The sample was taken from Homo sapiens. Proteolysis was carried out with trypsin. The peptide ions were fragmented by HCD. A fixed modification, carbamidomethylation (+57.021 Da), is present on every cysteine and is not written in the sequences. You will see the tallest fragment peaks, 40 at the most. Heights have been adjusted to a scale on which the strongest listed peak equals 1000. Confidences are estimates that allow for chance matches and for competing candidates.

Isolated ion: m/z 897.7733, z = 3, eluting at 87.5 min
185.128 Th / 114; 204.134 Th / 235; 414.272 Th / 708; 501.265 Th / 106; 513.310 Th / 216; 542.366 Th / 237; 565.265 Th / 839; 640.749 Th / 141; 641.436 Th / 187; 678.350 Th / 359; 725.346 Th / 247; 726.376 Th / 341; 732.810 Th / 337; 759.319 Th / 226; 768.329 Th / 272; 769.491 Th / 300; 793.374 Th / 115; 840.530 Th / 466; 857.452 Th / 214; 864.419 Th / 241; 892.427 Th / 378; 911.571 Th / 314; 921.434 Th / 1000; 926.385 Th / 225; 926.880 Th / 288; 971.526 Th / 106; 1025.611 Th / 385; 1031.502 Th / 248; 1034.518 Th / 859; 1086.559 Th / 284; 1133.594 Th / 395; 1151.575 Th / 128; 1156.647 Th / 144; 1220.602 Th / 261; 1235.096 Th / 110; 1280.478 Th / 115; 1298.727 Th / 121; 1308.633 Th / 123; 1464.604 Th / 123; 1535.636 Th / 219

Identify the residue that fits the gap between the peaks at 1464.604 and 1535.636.
The gap comes to 71.032. The residue that fits is alanine (A), residue mass 71.037.

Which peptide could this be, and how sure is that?
SSSEESDSDREALAAMNAAQVKPLGK
Estimated confidence: 99%
Other possibilities: n/a

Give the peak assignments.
[(204.134, "y(2)"), (414.272, "y(4)"), (542.366, "y(5)"), (641.436, "y(6)"), (769.491, "y(7)"), (840.530, "y(8)"), (911.571, "y(9)"), (1025.611, "y(10)"), (513.310, "y(10)++"), (1156.647, "y(11)"), (1298.727, "y(13)"), (1086.559, "y(21)++"), (1280.478, "b(12)"), (640.749, "b(12)++"), (1464.604, "b(14)"), (732.810, "b(14)++"), (1535.636, "b(15)"), (768.329, "b(15)++"), (926.385, "b(18)++"), (1034.518, "y(20)-NH3++"), (759.319, "b(15)-H2O++"), (185.128, "AL internal"), (926.880, "b(18)++ M+1")]

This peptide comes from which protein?
Treacle protein (TCOF1, Q13428), residues 477 to 502.